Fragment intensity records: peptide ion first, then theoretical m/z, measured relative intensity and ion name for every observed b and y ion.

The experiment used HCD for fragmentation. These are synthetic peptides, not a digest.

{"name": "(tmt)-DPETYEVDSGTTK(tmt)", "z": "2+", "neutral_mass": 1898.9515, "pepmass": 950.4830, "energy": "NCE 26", "msms": [[345.197, 100, "b1"], [376.276, 18, "y1"], [477.323, 10, "y2"], [571.292, 14, "b3"], [578.371, 6, "y3"], [635.393, 6, "y4"], [672.340, 5, "b4"], [722.425, 64, "y5"], [778.388, 17, "y12^2+"], [835.404, 10, "b5"], [837.452, 17, "y6"], [936.520, 14, "y7"], [964.446, 16, "b6"], [1063.515, 10, "b7"], [1065.562, 10, "y8"], [1178.542, 43, "b8"], [1228.626, 11, "y9"], [1265.573, 4, "b9"], [1329.674, 8, "y10"], [1423.643, 5, "b11"], [1524.690, 3, "b12"], [1555.769, 62, "y12"]]}

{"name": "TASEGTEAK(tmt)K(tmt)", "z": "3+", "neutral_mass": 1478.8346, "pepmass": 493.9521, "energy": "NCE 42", "msms": [[173.092, 56, "b2"], [260.124, 10, "b3"], [367.270, 13, "y2^2+"], [376.276, 36, "y1"], [402.789, 56, "y3^2+"], [467.310, 29, "y4^2+"], [517.834, 29, "y5^2+"], [546.345, 100, "y6^2+"], [610.866, 21, "y7^2+"], [654.382, 48, "y8^2+"], [689.901, 5, "y9^2+"]]}

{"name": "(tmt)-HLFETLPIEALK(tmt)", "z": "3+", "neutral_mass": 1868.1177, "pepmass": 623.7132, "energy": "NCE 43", "msms": [[240.660, 8, "b2^2+"], [245.184, 2, "y2^2+"], [314.194, 9, "b3^2+"], [367.229, 92, "b1"], [376.276, 90, "y1"], [378.716, 26, "b4^2+"], [429.240, 18, "b5^2+"], [450.292, 2, "y6^2+"], [480.313, 100, "b2"], [489.360, 54, "y2"], [560.397, 57, "y3"], [627.382, 35, "b3"], [689.440, 71, "y4"], [756.424, 50, "b4"], [802.524, 19, "y5"], [857.472, 31, "b5"], [899.576, 26, "y6"], [970.556, 11, "b6"]]}

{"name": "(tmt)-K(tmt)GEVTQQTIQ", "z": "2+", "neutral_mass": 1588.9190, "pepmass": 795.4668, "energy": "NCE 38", "msms": [[147.076, 28, "y1"], [260.160, 13, "y2"], [487.308, 18, "b5^2+"], [489.267, 2, "y4"], [551.337, 49, "b6^2+"], [587.428, 13, "b1"], [615.366, 100, "b7^2+"], [665.890, 66, "b8^2+"], [722.432, 9, "b9^2+"], [773.492, 16, "b3"], [872.561, 13, "b4"], [973.608, 12, "b5"], [1003.505, 3, "y9"], [1101.667, 14, "b6"], [1229.725, 8, "b7"], [1330.773, 5, "b8"]]}

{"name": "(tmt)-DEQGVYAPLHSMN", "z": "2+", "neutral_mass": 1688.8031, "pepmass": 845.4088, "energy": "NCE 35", "msms": [[133.061, 8, "y1"], [264.101, 2, "y2"], [345.197, 27, "b1"], [351.133, 2, "y3"], [474.240, 19, "b2"], [488.192, 32, "y4"], [601.276, 3, "y5"], [602.298, 19, "b3"], [659.320, 51, "b4"], [670.346, 15, "b10^2+"], [698.329, 13, "y6"], [713.862, 18, "b11^2+"], [758.388, 100, "b5"], [769.366, 3, "y7"], [779.382, 2, "b12^2+"], [921.452, 71, "b6"], [932.429, 1, "y8"], [992.489, 92, "b7"], [1089.541, 9, "b8"], [1202.625, 34, "b9"]]}

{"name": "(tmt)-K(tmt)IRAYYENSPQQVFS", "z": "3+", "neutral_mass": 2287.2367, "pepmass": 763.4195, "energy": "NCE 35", "msms": [[253.118, 21, "y2"], [428.810, 1, "b3^2+"], [545.860, 2, "b5^2+"], [587.428, 2, "b1"], [627.392, 4, "b6^2+"], [691.913, 18, "b7^2+"], [748.935, 45, "b8^2+"], [792.451, 100, "b9^2+"], [840.977, 5, "b10^2+"], [905.007, 62, "b11^2+"], [969.036, 48, "b12^2+"], [1018.570, 6, "b13^2+"]]}

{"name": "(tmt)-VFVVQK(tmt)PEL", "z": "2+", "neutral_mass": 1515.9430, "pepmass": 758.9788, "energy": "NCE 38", "msms": [[261.145, 1, "y2"], [329.239, 100, "b1"], [358.197, 15, "y3"], [476.307, 76, "b2"], [575.375, 63, "b3"], [580.384, 82, "b6^2+"], [628.910, 2, "b7^2+"], [674.444, 44, "b4"], [693.431, 23, "b8^2+"], [715.455, 33, "y4"], [802.502, 30, "b5"], [843.514, 21, "y5"], [942.582, 21, "y6"], [1041.651, 10, "y7"], [1159.760, 2, "b6"], [1188.719, 19, "y8"]]}